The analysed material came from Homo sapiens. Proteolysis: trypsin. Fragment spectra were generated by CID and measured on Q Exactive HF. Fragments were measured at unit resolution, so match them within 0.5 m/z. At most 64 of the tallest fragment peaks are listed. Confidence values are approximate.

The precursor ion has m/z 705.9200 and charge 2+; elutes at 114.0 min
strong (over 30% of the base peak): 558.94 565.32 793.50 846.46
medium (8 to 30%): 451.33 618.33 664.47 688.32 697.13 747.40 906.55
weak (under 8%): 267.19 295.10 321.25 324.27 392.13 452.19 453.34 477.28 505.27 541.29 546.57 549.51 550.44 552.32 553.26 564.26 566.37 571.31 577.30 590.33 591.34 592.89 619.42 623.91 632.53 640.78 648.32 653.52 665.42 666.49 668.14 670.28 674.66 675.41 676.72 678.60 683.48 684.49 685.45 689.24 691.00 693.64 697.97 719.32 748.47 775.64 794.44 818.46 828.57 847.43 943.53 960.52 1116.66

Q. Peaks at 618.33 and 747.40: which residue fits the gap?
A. Measured gap 129.07 versus residue mass 129.04: a match to glutamate (E).

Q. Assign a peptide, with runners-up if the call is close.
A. FFPLIEVNK(+304.21)
Posterior probability: 0.99

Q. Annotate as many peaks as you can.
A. 295.10 b2+ | 451.33 y1+ | 452.19 y1+ isotope | 477.28 a4+ | 505.27 b4+ | 558.94 y7++ | 565.32 y2+ | 566.37 y2+ isotope | 590.33 a5+ | 618.33 b5+ | 619.42 b5+ isotope | 632.53 y8++ | 664.47 y3+ | 665.42 y3+ isotope | 697.13 precursor-H2O++ | 747.40 b6+ | 748.47 b6+ isotope | 793.50 y4+ | 794.44 y4+ isotope | 818.46 a7+ | 846.46 b7+ | 847.43 b7+ isotope | 906.55 y5+ | 943.53 b8-NH3+ | 960.52 b8+ | 1116.66 y7+